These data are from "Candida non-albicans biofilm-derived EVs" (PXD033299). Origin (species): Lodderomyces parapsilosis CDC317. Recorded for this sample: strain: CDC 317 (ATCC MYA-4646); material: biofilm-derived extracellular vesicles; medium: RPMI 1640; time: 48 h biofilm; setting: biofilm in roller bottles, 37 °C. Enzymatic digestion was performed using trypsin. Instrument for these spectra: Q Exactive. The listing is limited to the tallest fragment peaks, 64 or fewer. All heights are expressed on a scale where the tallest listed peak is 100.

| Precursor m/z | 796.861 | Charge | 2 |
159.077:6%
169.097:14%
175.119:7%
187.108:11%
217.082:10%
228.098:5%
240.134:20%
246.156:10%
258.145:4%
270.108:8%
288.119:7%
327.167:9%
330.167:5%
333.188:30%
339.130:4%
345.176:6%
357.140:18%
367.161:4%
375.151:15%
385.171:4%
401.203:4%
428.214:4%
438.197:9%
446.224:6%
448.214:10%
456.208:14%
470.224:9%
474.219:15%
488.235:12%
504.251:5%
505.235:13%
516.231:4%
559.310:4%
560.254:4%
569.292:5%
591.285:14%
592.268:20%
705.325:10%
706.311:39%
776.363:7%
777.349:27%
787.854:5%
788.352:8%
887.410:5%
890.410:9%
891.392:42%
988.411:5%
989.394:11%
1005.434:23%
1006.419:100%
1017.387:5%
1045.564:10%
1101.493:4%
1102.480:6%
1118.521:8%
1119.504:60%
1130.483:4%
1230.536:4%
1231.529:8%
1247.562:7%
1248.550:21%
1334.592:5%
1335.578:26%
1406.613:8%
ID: VSASEIDNANSGN[Deamidated]SAR
Conf.: strong, 95%
Runners-up: nothing close
Monoisotopic mass: 1591.7074 Da | Matched intensity: 77% | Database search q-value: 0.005 | Organism: Candida parapsilosis | Measured neutral mass: 1591.707 Da | Stretches of unproven order: V1-S2
Fragment ions:
159.077:6% internal SA
169.097:14% b2-H2O
175.119:7% y1
187.108:11% b2
217.082:10% internal SE
228.098:5% n/a
240.134:20% b3-H2O
246.156:10% y2
258.145:4% b3
270.108:8% internal ASE-H2O
288.119:7% internal ASE
327.167:9% b4-H2O
330.167:5% internal SEI
333.188:30% y3
339.130:4% n/a
345.176:6% b4
357.140:18% n/a
367.161:4% n/a
375.151:15% internal SASE
385.171:4% n/a
401.203:4% internal ASEI
428.214:4% n/a
438.197:9% n/a
446.224:6% a5
448.214:10% y4
456.208:14% b5-H2O
470.224:9% n/a
474.219:15% b5
488.235:12% n/a
504.251:5% n/a
505.235:13% y5
516.231:4% n/a
559.310:4% n/a
560.254:4% y11++
569.292:5% b6-H2O
591.285:14% n/a
592.268:20% y6
705.325:10% n/a
706.311:39% y7
776.363:7% n/a
777.349:27% y8
787.854:5% parent-H2O++
788.352:8% parent-NH3++
887.410:5% b9
890.410:9% n/a
891.392:42% y9
988.411:5% y10-H2O
989.394:11% y10-NH3
1005.434:23% n/a
1006.419:100% y10
1017.387:5% n/a
1045.564:10% n/a
1101.493:4% y11-H2O
1102.480:6% y11-NH3
1118.521:8% n/a
1119.504:60% y11
1130.483:4% n/a
1230.536:4% y12-H2O
1231.529:8% y12-NH3
1247.562:7% n/a
1248.550:21% y12
1334.592:5% n/a
1335.578:26% y13
1406.613:8% y14